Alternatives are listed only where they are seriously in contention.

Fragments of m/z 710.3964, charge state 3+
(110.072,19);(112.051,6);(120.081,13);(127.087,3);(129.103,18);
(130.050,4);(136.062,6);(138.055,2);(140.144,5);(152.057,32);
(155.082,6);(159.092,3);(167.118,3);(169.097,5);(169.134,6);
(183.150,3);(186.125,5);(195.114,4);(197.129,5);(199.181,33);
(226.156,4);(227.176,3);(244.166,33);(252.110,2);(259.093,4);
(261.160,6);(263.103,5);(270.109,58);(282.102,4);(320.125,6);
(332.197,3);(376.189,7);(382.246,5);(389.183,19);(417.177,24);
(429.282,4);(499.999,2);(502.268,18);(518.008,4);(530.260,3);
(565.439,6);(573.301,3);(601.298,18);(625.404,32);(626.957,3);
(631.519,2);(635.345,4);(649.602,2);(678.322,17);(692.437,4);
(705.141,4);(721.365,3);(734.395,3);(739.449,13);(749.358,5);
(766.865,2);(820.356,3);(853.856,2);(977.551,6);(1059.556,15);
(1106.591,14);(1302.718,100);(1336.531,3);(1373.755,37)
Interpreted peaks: 244.166: y2 +PK, 429.282: y4 +GK, 625.404: y6 +PV, 739.449: y7 +N, 977.551: y9 +TH, 1106.591: y10 +E, 1302.718: y12 +PV, 1373.755: y13 +A, 227.176: b2 +LI, 129.103: y1-H2O, 226.156: y2-H2O, 199.181: a2, 127.087: internal PG-CO, 155.082: internal PG, 169.097: internal AP, 169.134: internal PV-CO, 186.125: internal GK, 197.129: internal PV, 252.110: internal HN, 261.160: internal FL, 263.103: internal DF, 270.109: internal PGD, 320.125: internal GDF, 332.197: internal FLA, 376.189: internal DFL, 382.246: internal PVGK, 417.177: internal PGDF, 530.260: internal PGDFL, 601.298: internal PGDFLA, 678.322: internal PVETHN, 110.072: immonium H, 120.081: immonium F
ID: LIPGDFLAPVETHNPVGKPK
P(correct): 90%
Molecular formula: C99H157N25O27
Monoisotopic mass: 2128.1681 Da
Share of listed intensity explained: 74%
Cleavages seen: 9 of 19
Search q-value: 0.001
Source protein: Glucose-6-phosphate isomerase (A0A913XTH5)
Residues: 404-423
Protein's organism: Exaiptasia diaphana
Residues whose order the peaks leave open: P3-L7, P9-V10, T12-H13, P15-V16, G17-K18, P19-K20

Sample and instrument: The sample under study is from Exaiptasia diaphana. Conditions of this sample: material: whole anemones; extract: TiO2 phosphopeptide enrichment after high pH fractionation. Peptides were generated by digestion with trypsin. Multiply charged fragments may be listed at their singly charged m/z, since the data were charge-deconvoluted.